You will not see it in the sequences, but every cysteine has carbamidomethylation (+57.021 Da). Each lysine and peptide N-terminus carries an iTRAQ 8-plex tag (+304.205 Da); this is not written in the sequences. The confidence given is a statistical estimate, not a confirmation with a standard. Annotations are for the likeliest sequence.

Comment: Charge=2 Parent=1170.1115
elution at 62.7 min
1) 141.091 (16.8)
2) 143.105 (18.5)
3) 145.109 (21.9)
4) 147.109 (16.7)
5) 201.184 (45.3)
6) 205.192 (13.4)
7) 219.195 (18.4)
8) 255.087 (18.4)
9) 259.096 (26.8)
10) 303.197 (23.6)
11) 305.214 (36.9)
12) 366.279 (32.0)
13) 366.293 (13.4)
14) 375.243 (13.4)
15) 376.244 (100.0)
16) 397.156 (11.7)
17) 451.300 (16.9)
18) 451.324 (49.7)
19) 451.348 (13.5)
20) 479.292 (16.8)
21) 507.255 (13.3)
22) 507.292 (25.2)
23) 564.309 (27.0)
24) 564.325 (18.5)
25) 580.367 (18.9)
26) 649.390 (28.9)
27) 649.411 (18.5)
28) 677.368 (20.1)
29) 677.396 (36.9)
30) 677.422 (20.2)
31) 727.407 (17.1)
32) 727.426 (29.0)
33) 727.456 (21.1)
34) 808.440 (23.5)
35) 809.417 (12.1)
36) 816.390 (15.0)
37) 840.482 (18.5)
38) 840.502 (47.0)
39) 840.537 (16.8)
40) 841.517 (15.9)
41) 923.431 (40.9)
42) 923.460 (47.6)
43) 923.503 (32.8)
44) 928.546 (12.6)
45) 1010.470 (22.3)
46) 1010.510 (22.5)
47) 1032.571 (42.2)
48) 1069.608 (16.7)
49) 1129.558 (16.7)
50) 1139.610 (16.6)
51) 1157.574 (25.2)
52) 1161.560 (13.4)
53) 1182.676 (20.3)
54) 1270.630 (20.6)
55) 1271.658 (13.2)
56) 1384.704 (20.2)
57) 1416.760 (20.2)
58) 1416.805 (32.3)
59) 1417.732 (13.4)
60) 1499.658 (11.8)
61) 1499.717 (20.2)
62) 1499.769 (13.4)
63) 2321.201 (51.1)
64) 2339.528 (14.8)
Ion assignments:
451.324 → y1 +K
580.367 → y2 +E
727.426 → y3 +F
840.502 → y4 +I
1069.608 → y6 +ND
1182.676 → y7 +I
1416.760 → y9 +SF
376.244 → b1 +A
507.292 → b2 +M
564.309 → b3 +G
677.396 → b4 +I
808.440 → b5 +M
923.460 → b6 +N(deam)
1010.510 → b7 +S
1157.574 → b8 +F
1270.630 → b9 +I
1384.704 → b10 +N
1499.717 → b11 +D
479.292 → a2
649.411 → a4
1129.558 → a8
1161.560 → precursor-NH3(2+)
305.214 → cleaved tag
841.517 → y4+i
Interpretation: AMGIMN(deam)SFINDIFEK [99%]
Elemental formula: C91[13C]14H167N23[15N]2O30S2
Theoretical neutral mass: 2338.2163 Da
Explained intensity: 45%
Bonds covered: 14 of 14
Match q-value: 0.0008

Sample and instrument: Organism: Arachis hypogaea. Conditions of this sample: run type: fraction series; material: shell; extract: high-pH reversed-phase peptide fraction; itraq channels: mixed treatment conditions. Proteolytic enzyme: trypsin. Recorded on TripleTOF 5600.